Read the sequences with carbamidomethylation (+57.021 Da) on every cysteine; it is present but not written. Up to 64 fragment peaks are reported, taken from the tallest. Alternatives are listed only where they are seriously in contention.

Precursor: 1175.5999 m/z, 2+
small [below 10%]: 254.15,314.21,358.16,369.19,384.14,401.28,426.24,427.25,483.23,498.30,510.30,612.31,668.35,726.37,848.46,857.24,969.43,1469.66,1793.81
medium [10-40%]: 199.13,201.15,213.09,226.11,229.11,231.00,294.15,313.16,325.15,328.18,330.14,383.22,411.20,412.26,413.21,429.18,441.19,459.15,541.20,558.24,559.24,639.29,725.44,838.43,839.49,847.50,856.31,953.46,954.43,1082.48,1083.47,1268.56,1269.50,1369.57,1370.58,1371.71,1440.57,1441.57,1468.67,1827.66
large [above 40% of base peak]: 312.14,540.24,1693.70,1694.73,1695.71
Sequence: ETVVEVPQVTWEDIGGLEDVK(+8) [0.99]
PTMs: a heavy SILAC label on K21
Elemental formula: C98[13C]6H164N22[15N]2O37
Monoisotopic mass: 2349.1831 Da
Error: +0.9 ppm
Precursor neutral mass: 2349.185 Da
Order not fixed by the main ion series: E1-T2, P7-Q8, T10-E12, G16-L17, V20-K21
What each peak is:
| m/z | ion |
|---|---|
| 254.15 | y2+ +VK(+8) |
| 369.19 | y3+ +D |
| 498.30 | y4+ +E |
| 668.35 | y6+ +GL |
| 725.44 | y7+ +G |
| 838.43 | y8+ +I |
| 953.46 | y9+ +D |
| 1369.57 | y12+ +TWE |
| 1468.67 | y13+ +V |
| 1693.70 | y15+ +PQ |
| 847.50 | y15++ |
| 231.00 | b2+ +ET |
| 330.14 | b3+ +V |
| 429.18 | b4+ +V |
| 558.24 | b5+ +E |
| 213.09 | b2-H2O+ |
| 312.14 | b3-H2O+ |
| 411.20 | b4-H2O+ |
| 540.24 | b5-H2O+ |
| 639.29 | b6-H2O+ |
| 401.28 | a4+ |
| 1082.48 | y10+ or b10+ |
| 1268.56 | y11+ or b11+ |
| 541.20 | b5-H2O+ iso1 |
| 559.24 | b5+ iso1 |
| 839.49 | y8+ iso1 |
| 954.43 | y9+ iso1 |
| 1370.58 | y12+ iso1 |
| 1469.66 | y13+ iso1 |
| 1694.73 | y15+ iso1 |

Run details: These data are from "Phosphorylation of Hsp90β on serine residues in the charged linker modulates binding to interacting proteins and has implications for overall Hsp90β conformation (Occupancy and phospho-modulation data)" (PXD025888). Sample organism: Homo sapiens. Which instrument? Orbitrap Fusion. Expect fragment mass errors of up to 0.5 m/z.